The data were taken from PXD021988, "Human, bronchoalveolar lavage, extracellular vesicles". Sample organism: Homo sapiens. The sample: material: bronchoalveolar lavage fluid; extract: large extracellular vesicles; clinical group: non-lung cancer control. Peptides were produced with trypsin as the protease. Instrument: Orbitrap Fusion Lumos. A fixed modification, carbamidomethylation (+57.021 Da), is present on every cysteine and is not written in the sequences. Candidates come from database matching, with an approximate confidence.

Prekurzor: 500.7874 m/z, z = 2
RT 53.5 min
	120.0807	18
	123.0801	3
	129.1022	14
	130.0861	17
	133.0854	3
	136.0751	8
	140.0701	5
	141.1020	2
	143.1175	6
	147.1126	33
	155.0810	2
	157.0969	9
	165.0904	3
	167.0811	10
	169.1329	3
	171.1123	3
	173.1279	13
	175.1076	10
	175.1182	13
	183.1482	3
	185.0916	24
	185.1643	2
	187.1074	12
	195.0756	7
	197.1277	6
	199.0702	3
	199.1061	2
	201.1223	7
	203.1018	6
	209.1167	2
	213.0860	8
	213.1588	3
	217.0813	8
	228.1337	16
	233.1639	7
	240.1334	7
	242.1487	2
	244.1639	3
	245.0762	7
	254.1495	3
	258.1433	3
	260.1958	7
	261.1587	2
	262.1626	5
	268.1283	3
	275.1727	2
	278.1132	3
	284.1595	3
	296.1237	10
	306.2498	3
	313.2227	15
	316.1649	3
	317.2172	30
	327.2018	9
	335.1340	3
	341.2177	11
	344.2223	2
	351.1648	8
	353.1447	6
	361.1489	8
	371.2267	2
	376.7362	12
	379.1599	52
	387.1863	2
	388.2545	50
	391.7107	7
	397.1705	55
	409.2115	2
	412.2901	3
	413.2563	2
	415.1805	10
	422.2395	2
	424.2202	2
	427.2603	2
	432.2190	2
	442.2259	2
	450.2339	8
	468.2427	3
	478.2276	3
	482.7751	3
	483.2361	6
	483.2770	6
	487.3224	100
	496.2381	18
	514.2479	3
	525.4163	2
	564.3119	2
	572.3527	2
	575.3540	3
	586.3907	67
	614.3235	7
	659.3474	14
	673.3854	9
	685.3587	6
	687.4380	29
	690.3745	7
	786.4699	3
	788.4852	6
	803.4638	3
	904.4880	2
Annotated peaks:
129.10	y1-18
130.09	y1-17
143.12	internal VA-28
147.11	y1
171.11	internal VA
173.13	internal TV-28
175.11	internal TT-28
185.09	a2
195.08	b2-18
201.12	internal TV
203.10	internal TT
213.09	b2
228.13	internal VAG
242.15	internal AGI
244.16	y5^2
260.20	y2
296.12	b3-18
317.22	y3
327.20	internal VVAG
341.22	internal VAGI
344.22	y7^2
371.23	y4-17
387.19	a4
388.25	y4
397.17	b4-18
415.18	b4
487.32	y5
496.24	b5-18
514.25	b5
586.39	y6
687.44	y7
788.49	y8
Proposed sequence: [Gln->pyro-Glu]-QTTTVVAGIK
Estimated confidence: confident
Modifications: cyclisation to pyroglutamate on the N-terminus; Molecular formula: C44H77N11O15; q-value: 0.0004; Taxon: Homo sapiens; Measured neutral mass: 999.560 Da; Order not fixed by the main ion series: Q1-T2